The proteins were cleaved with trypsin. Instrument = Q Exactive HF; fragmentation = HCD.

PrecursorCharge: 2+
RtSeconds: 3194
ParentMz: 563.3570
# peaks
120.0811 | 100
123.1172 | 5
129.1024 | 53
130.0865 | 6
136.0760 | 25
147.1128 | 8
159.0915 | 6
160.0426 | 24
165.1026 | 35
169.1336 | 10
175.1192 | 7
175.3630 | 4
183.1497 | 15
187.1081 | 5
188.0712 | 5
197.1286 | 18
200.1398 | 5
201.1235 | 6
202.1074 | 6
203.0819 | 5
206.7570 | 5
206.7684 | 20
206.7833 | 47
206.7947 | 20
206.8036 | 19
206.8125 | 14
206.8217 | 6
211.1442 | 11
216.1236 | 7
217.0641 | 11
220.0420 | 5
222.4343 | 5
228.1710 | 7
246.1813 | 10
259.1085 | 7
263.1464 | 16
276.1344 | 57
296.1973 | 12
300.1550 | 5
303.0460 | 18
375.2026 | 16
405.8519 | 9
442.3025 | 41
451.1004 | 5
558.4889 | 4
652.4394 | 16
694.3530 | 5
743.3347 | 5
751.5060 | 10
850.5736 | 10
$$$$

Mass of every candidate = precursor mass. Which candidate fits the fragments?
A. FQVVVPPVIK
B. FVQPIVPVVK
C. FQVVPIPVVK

C - FQVVPIPVVK.

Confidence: 0.99
Marked peaks: F immonium (120.0811), b2 (276.1344), y1-H2O (129.1024), y4 (442.3025), y6 (652.4394), b3 (375.2026), int(VVP) (296.1973), y8 (850.5736), y7 (751.5060), y2 (246.1813), y1 (147.1128), b2-NH3 (259.1085), y2-H2O (228.1710), y1-NH3 (130.0865)